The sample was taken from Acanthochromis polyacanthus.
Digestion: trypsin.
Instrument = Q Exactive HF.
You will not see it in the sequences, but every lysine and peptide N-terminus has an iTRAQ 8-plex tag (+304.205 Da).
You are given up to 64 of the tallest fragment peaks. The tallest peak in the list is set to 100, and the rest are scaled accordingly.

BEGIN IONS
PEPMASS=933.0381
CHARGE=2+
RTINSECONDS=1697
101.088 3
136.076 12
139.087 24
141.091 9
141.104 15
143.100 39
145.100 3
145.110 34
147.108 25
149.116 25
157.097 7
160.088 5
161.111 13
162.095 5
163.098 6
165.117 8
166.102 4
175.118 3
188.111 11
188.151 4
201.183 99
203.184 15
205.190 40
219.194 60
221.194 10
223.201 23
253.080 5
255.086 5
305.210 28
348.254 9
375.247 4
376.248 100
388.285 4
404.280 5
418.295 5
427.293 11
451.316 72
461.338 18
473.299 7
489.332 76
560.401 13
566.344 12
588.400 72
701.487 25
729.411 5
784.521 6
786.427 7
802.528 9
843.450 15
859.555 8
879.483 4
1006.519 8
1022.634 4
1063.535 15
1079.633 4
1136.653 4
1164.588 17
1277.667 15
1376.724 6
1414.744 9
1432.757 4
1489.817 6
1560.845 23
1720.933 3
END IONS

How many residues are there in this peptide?
Peptide length = 12 residues.

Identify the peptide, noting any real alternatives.
ALVLTGYGGYDK
Match probability: 0.99
Could also be: n/a

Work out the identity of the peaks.
b1 376.248, b2 489.332, y1 451.316, b3 588.400, tag ion 305.210, b4 701.487, a2 461.338, y8 1164.588, y7 1063.535, y5 843.450, y9 1277.667, a3 560.401, y2 566.344, immonium Y 136.076, internal LVLT 427.293, a1 348.254, b11 1414.744, b5 802.528, b6 859.555, y6 1006.519, y4 786.427, y10 1376.724, y11 1489.817, b5-H2O 784.521, y3 729.411, b9 1136.653, b7 1022.634, b8 1079.633

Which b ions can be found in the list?
b1, b2, b3, b4, b5, b6, b7, b8, b9 and b11.